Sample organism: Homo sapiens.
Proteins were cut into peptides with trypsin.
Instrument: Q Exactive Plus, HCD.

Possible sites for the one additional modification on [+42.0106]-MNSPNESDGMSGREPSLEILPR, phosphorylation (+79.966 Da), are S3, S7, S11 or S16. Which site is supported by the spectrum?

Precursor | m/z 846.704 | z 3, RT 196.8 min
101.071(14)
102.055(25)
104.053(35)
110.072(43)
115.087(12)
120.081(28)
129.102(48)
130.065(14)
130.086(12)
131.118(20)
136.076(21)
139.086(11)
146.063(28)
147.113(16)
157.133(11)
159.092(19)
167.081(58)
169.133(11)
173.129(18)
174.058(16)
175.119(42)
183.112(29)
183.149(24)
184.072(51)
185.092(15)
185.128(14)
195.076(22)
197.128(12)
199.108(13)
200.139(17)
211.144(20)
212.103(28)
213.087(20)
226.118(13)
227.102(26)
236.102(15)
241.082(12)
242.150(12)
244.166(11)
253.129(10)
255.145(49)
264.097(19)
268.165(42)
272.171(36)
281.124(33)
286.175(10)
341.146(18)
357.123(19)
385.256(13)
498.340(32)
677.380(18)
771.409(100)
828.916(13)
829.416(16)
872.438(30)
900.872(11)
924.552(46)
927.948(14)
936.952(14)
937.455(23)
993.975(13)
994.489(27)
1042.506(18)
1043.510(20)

The site is S3, and the peptide is written [+42.0106]-MNS[+79.9663]PNESDGMSGREPSLEILPR. For y16++ at 872.438, y17++ at 936.952 and y19++ at 1042.506, S3 gives a match and placement on S7 gives none. Agreement with y14++ at 771.409, y16++ at 872.438 and y19++ at 1042.506 is found for S3 but not for S11. Agreement with y14++ at 771.409, y16++ at 872.438 and y8+ at 924.552 is found for S3 but not for S16.

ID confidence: 99%
Interpreted peaks: y1+ 175.119; y2+ 272.171; y3+ 385.256; y4+ 498.340; y8+ 924.552; y12++ 677.380; y14++ 771.409; y15++ 828.916; y16++ 872.438; y17++ 936.952; y18++ 993.975; y19++ 1042.506; b1+ 174.058; y2-NH3+ 255.145; y17-H2O++ 927.948; b3-H3PO4+ 357.123; a1+ 146.063; int PNE 341.146; Imm-E 102.055; Imm-M 104.053; y15++ isotope 829.416; y17++ isotope 937.455